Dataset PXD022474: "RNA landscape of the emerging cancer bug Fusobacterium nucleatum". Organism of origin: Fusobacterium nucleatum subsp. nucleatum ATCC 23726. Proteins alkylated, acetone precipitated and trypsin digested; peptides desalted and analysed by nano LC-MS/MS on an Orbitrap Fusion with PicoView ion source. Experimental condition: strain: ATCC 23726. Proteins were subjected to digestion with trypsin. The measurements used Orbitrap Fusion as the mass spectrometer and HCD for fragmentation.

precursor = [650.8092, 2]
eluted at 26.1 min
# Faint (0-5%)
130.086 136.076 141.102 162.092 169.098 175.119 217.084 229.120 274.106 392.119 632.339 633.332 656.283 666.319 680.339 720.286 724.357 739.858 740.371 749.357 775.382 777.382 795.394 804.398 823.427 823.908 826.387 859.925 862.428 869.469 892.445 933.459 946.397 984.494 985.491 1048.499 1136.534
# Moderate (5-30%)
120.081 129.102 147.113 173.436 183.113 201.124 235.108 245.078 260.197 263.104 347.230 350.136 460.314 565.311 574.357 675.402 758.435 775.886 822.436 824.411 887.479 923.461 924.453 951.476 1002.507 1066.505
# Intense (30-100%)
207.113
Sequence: SFDEM[Oxidation]TNLSLK
Probability: 0.99
Not ruled out: none in contention
Elemental formula: C55H89N13O21S | Theoretical neutral mass: 1299.6017 Da | Error: +1.7 ppm | Intensity explained: 66% | Species: Fusobacterium nucleatum | Neutral mass: 1299.604 Da
Assigned peaks:
- immonium F, 120.081
- y1-H2O+, 129.102
- y1-NH3+, 130.086
- y1+, 147.113
- int. LS-H2O, 183.113
- int. LS, 201.124
- a2+, 207.113
- int. DE-CO, 217.084
- b2+, 235.108
- int. DE, 245.078
- y2+, 260.197
- int. FD, 263.104
- y3+, 347.230
- b3+, 350.136
- y4+, 460.314
- y5+, 574.357
- y6+, 675.402
- y7+, 822.436
- y8-CH4SO+, 887.479
- y8+, 951.476
- y9-CH4SO+, 1002.507
- y9-H2O+, 1048.499
- y9+, 1066.505